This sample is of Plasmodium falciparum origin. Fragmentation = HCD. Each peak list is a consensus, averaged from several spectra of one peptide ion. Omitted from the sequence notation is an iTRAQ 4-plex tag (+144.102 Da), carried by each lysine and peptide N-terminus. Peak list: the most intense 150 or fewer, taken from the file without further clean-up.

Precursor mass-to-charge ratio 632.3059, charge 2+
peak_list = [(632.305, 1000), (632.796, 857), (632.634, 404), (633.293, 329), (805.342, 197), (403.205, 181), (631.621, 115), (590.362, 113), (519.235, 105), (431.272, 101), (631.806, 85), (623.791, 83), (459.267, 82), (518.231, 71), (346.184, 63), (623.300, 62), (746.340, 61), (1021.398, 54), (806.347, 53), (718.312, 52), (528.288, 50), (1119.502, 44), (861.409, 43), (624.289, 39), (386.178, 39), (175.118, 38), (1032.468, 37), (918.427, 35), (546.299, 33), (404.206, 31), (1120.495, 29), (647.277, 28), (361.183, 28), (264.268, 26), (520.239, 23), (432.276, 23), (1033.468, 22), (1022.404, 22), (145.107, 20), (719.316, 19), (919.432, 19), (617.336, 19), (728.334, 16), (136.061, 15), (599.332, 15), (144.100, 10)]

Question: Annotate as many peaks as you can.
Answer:
- y1 +R, 175.118
- y3 +NN, 403.205
- y4 +D, 518.231
- y5 +E, 647.277
- y6 +A, 718.312
- y7 +S, 805.342
- y8 +I, 918.427
- y9 +N, 1032.468
- b2 +SN, 346.184
- b3 +I, 459.267
- b4 +S, 546.299
- b5 +A, 617.336
- b7 +ED, 861.409
- y3-NH3, 386.178
- b4-H2O, 528.288
- a3, 431.272
- p-H2O++, 623.300
- p-NH3++, 623.791
- p++, 632.305
- whole tag, 145.107
- y3 isotope, 404.206
- a3 isotope, 432.276
- p-NH3++ isotope, 624.289
- p++ isotope, 632.796
- p++ 2nd isotope, 633.293
- y6 isotope, 719.316
- y7 isotope, 806.347
- y8 isotope, 919.432
- y9 isotope, 1033.468

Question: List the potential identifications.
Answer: SNISAEDNNR
Est. probability: 99%

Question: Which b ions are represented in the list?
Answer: b2, b3, b4, b5 and b7.

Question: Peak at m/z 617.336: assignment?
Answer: Ion: b5. m/z: 617.336. Corresponds to the first 5 residues (SNISA), charge 1+.

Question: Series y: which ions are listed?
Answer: y1, y3, y4, y5, y6, y7, y8 and y9.